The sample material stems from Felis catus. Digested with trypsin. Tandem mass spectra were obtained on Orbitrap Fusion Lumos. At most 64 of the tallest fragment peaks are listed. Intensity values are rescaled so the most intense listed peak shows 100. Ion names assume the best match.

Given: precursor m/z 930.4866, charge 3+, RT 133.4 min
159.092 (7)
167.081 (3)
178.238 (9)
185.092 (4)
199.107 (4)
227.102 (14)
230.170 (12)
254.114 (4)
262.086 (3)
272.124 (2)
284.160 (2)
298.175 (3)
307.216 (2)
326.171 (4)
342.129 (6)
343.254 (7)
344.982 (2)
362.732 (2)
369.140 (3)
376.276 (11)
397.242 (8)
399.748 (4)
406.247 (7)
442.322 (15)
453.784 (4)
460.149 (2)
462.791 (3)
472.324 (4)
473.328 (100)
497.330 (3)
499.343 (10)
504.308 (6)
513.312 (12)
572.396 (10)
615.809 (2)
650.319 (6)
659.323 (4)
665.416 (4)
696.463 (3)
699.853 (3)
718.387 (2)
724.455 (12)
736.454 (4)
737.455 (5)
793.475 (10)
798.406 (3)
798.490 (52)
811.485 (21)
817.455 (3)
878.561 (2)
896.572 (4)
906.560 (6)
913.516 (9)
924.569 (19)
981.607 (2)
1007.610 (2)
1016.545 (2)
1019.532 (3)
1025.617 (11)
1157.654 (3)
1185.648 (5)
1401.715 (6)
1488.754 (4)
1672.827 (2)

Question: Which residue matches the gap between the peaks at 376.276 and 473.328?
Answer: Measured gap 97.052 versus residue mass 97.053: a match to proline (P).

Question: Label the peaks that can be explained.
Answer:
mz,ion
159.092,immonium W
199.107,PE-CO internal
227.102,PE internal
230.170,cleaved tag
262.086,TC[Carbamidomethyl] internal
326.171,PEV internal
342.129,DPE internal
343.254,b1
376.276,y1
399.748,y5 2+
442.322,b2
473.328,y2
499.343,b3
572.396,y3
696.463,a5
724.455,b5
793.475,b6-H2O
798.490,y5
811.485,b6
896.572,a7
906.560,b7-H2O
913.516,y6
924.569,b7
1007.610,b8-H2O
1025.617,b8
1157.654,a9
1185.648,b9
1401.715,b11
1488.754,b12
1672.827,b14-H2O

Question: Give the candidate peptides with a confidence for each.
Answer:
- [TMT6plex]-LVGPQSITC[Carbamidomethyl]SESTTWDPEVPK[TMT6plex] (confidence 99%)

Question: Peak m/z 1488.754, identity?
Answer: The ion b12 gives the peak at m/z 1488.754; it corresponds to the first 12 residues (LVGPQSITCSES), charge 1+.

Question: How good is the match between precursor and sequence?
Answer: From the calculated m/z, 930.4859, an error of +0.7 ppm follows.

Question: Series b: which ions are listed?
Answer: b1, b2, b3, b5, b6, b7, b8, b9, b11 and b12.

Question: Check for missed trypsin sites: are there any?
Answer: None.